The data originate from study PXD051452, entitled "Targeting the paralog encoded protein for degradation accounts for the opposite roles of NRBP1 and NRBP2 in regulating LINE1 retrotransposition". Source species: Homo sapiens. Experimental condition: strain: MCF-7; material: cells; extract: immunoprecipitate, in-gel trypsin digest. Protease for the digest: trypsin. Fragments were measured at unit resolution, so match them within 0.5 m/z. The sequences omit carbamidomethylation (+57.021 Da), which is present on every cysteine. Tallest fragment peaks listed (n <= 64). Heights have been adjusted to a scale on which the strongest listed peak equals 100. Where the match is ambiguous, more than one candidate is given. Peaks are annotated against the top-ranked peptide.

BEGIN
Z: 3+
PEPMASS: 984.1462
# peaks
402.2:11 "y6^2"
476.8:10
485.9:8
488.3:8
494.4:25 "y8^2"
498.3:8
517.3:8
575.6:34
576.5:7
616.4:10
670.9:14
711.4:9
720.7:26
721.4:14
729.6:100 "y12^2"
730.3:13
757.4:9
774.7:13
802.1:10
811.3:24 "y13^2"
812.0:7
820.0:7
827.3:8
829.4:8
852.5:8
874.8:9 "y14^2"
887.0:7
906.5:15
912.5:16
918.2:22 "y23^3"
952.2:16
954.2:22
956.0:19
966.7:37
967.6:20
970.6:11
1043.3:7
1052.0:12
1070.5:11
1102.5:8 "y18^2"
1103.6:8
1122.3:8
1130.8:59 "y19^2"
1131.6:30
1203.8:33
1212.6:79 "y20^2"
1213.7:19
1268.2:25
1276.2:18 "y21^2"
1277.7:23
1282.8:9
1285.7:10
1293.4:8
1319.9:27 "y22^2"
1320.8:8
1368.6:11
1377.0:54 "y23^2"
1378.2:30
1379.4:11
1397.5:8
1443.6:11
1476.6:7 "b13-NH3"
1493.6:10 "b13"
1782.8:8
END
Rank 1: VVNSQYGTQPQQYPPIYPSHYDGRR (0.99)
PTMs: none
Mass error: +0.3 ppm
Explained intensity: 39%
Bonds covered: 11 of 24
Taxon: Homo sapiens
Order taken from the database: T8-Q11, P14-Y17, P18-S19, H20-R25